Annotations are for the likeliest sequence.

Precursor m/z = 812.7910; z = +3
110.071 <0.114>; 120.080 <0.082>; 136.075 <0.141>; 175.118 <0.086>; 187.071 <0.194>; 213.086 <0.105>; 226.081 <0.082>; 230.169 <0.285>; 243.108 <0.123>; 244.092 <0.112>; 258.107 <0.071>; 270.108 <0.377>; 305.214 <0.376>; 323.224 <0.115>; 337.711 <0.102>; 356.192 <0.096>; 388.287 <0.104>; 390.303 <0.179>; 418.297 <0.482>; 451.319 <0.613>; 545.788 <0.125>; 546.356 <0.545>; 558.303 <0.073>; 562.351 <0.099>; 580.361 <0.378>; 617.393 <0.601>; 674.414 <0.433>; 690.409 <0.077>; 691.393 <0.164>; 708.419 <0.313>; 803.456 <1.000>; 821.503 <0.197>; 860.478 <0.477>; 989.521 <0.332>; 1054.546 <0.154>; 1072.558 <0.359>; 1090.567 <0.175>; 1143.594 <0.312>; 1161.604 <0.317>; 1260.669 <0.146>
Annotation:
- y1, 451.319
- y2, 580.361
- y3, 708.419
- y4, 821.503
- b1, 418.297
- b2, 546.356
- b3, 617.393
- b4, 674.414
- b5, 803.456
- b6, 860.478
- b7, 989.521
- b8, 1090.567
- b9, 1161.604
- b10, 1260.669
- y2-18, 562.351
- y3-18, 690.409
- y3-17, 691.393
- b8-18, 1072.558
- b9-18, 1143.594
- a1, 390.303
- internal GE, 187.071
- internal GEG-18, 226.081
- internal NQ, 243.108
- internal GEG, 244.092
- internal QE, 258.107
- internal LNQ, 356.192
- tag ion, 305.214
Best candidate: (+304.21)-IQAGEGETAVLNQLQEK(+304.21), near certain
Chemical formula: C93[13C]14H180N24[15N]4O35
Calculated mass: 2435.3517 Da
Mass error: -0.2 ppm
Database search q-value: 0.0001
Residues the ladder does not order: L11-Q13

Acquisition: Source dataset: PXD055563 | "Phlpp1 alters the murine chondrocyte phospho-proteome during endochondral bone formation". Species: Mus musculus. Experimental condition: material: chondrocytes; extract: total protein (unenriched); fraction: 12. Proteins were proteolysed with trypsin. Spectra were acquired on Orbitrap Fusion Lumos.